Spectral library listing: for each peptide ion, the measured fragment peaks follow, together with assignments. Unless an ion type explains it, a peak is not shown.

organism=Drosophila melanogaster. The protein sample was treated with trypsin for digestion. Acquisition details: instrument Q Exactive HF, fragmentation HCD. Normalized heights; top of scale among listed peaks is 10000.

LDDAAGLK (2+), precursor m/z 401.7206
BEGIN PEAKS
    86.098 / 10000 (L/I immonium)
    147.114 / 880 (y1)
    201.125 / 1555 (a2)
    229.120 / 816 (b2)
    315.132 / 665 (int. DAAG)
    317.220 / 1021 (y3)
    388.258 / 560 (y4)
    459.296 / 954 (y5)
    574.324 / 1710 (y6)
    689.351 / 2500 (y7)
END PEAKS
Estimated confidence: 99%

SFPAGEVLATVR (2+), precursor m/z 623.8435
BEGIN PEAKS
    86.097 / 10000 (L/I immonium)
    102.055 / 1005 (E immonium)
    120.081 / 4463 (F immonium)
    141.103 / 3955 (int. PA-CO)
    169.097 / 4817 (int. PA)
    173.130 / 609 (int. TV-CO)
    175.119 / 2273 (y1)
    201.123 / 1213 (int. TV)
    207.113 / 6826 (a2)
    226.119 / 1202 (int. PAG)
    235.108 / 1311 (b2)
    355.160 / 2448 (int. PAGE)
    375.239 / 1134 (y3)
    446.272 / 1790 (y4)
    454.231 / 906 (int. PAGEV)
    506.793 / 7656 (y10^2)
    559.357 / 3457 (y5)
    658.429 / 3096 (y6)
    787.469 / 1453 (y7)
    844.490 / 8496 (y8)
    915.531 / 7544 (y9)
    1012.578 / 7002 (y10)
END PEAKS
Estimated confidence: 99%

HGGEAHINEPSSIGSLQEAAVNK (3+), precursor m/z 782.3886
BEGIN PEAKS
    261.156 / 2998 (y2)
    295.129 / 2128 (b6^2)
    360.224 / 1233 (y3)
    381.151 / 1298 (b4)
    408.693 / 3059 (b8^2)
    431.260 / 1934 (y4)
    452.192 / 1324 (b5)
    473.214 / 5747 (b9^2)
    502.299 / 1575 (y5)
    521.735 / 1069 (b10^2)
    561.251 / 1049 (a6)
    589.249 / 4795 (b6)
    599.768 / 3003 (b12-H2O^2)
    631.349 / 1224 (y6)
    656.312 / 1292 (b13-H2O^2)
    702.332 / 1545 (b7)
    728.344 / 1378 (b15-H2O^2)
    728.836 / 1761 (b15-NH3^2)
    737.337 / 1265 (b15^2)
    759.397 / 1799 (y7)
    816.384 / 2251 (b8)
    872.487 / 1403 (y8)
    945.417 / 7109 (b9)
    959.519 / 3572 (y9)
    993.476 / 1282 (b20^2)
    1016.541 / 10000 (y10)
    1129.620 / 2695 (y11)
    1216.632 / 2020 (y12)
    1303.692 / 2554 (y13)
    1400.733 / 7002 (y14)
END PEAKS
Estimated confidence: 99%

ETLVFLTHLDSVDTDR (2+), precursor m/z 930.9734
BEGIN PEAKS
    175.119 / 2220 (y1)
    213.087 / 1636 (b2-H2O)
    231.096 / 988 (b2)
    326.172 / 3420 (b3-H2O)
    344.182 / 2852 (b3)
    391.194 / 3359 (y3)
    415.256 / 848 (a4)
    425.242 / 1217 (b4-H2O)
    443.251 / 1957 (b4)
    572.309 / 1409 (b5-H2O)
    579.769 / 823 (y10^2)
    590.319 / 1425 (b5)
    692.327 / 4077 (y6)
    709.853 / 2042 (y12^2)
    759.380 / 1497 (y13^2)
    807.349 / 3147 (y7)
    920.431 / 4482 (y8)
    921.962 / 1542 (precursor-H2O^2)
    923.508 / 1141 (b8-H2O)
    1054.595 / 829 (b9)
    1057.492 / 8462 (y9)
    1140.544 / 755 (y10-H2O)
    1158.537 / 9668 (y10)
    1271.621 / 5347 (y11)
    1355.730 / 1556 (b12)
    1418.695 / 10000 (y12)
    1517.753 / 2048 (y13)
END PEAKS
Estimated confidence: 99%